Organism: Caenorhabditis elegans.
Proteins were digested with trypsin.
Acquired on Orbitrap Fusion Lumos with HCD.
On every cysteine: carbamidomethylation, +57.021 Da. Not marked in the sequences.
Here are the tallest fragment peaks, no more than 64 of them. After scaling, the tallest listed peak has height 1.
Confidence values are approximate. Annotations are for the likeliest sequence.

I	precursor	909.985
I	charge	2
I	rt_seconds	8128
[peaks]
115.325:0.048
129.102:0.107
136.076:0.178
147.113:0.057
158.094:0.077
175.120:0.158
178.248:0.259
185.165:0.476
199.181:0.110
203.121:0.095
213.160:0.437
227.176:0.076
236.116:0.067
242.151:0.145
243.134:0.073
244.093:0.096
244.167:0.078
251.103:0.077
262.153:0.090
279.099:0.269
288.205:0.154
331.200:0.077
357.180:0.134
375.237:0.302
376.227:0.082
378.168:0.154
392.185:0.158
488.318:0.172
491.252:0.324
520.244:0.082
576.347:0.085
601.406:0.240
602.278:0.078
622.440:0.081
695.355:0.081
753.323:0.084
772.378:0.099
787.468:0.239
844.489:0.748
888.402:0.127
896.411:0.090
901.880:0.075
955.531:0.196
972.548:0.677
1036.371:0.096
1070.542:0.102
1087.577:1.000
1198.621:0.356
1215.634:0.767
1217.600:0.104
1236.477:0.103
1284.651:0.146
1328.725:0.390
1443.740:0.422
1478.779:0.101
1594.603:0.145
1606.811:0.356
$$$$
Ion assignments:
136.076	immonium Y
158.094	y1-NH3
175.120	y1
185.165	a2
199.181	internal-LL-CO
213.160	b2
227.176	internal-LL
242.151	internal-LQ
243.134	internal-EL
244.093	internal-QD
251.103	internal-YD-CO
279.099	internal-YD
288.205	y2
357.180	internal-DLQ
375.237	y3
376.227	b3
378.168	internal-VYD
392.185	internal-YDL
488.318	y4
491.252	b4
520.244	internal-YDLQ
601.406	y5
787.468	y7
844.489	y8
955.531	y9-NH3
972.548	y9
1070.542	y10-NH3
1087.577	y10
1198.621	y11-NH3
1215.634	y11
1328.725	y12
1443.740	y13
1606.811	y14
Top hit: LVYDLQDQGGELLSLR
Est. probability: 0.99
Formula: C80H131N21O27
Share of listed intensity explained: 80%
Bonds covered: 13 of 15
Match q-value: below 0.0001
Source protein: Histidine--tRNA ligase (hars-1, P34183)
Protein positions: 120-135
Taxon: Caenorhabditis elegans
Neutral mass: 1817.955 Da
Residues whose order the peaks leave open: L1-V2, G10-E11